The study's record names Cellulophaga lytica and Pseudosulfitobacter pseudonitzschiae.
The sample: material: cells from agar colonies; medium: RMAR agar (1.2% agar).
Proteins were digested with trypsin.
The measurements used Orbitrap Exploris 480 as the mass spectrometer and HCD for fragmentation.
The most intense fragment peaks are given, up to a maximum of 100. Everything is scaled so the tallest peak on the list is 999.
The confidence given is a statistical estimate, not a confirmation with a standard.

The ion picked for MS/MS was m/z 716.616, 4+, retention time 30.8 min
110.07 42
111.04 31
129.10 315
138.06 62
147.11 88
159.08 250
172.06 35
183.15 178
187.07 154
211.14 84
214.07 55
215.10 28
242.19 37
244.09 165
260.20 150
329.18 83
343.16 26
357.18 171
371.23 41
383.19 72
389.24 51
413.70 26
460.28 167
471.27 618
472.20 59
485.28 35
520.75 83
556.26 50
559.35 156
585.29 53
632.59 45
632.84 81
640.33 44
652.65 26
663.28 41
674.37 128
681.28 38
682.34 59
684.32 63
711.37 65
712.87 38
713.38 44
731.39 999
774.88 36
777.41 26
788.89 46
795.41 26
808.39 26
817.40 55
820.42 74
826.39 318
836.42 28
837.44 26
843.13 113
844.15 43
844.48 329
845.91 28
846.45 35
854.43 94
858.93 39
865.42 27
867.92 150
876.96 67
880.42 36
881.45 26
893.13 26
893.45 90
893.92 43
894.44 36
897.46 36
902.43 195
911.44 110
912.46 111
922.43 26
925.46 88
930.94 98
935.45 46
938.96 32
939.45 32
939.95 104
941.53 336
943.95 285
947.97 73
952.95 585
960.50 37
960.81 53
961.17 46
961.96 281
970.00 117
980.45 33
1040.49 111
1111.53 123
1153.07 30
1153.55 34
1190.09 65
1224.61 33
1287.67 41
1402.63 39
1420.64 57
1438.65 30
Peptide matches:
1) DAGLKPEDVDAINTHGTSTPLGDVAELK (99%)
Formula: C122H199N33O46
Calculated mass: 2862.4247 Da
Matched intensity: 74%
Bonds covered: 24 of 27
Precursor neutral mass: 2862.435 Da
Fragment matches: 110.07 = imm. H | 129.10 = y1-H2O | 147.11 = y1 | 159.08 = a2 | 183.15 = int. PL-CO | 187.07 = b2 | 211.14 = int. PL | 215.10 = int. DV | 242.19 = y2-H2O | 244.09 = b3 | 260.20 = y2 | 329.18 = a4 | 343.16 = int. GDVA | 357.18 = b4 | 371.23 = y3-H2O | 383.19 = int. PLGD | 389.24 = y3 | 413.70 = b8++ | 460.28 = y4 | 471.27 = y9++ | 485.28 = b5 | 520.75 = b10++ | 559.35 = y5 | 674.37 = y6 | 711.37 = b7 | 712.87 = y14++ | 713.38 = y7-H2O | 731.39 = y7 | 788.89 = b15++ | 808.39 = b8-H2O | 817.40 = b16++ | 820.42 = y16++ | 826.39 = b8 | 836.42 = y24+++ | 844.48 = y8 | 867.92 = b17++ | 876.96 = y17++ | 893.13 = y26+++ | 902.43 = b18-H2O++ | 911.44 = b18++ | 925.46 = b9 | 941.53 = y9 | 952.95 = b19-H2O++ | 961.96 = b19++ | 970.00 = y19++ | 1040.49 = b10 | 1111.53 = b11 | 1190.09 = y23++ | 1224.61 = b12 | 1287.67 = y13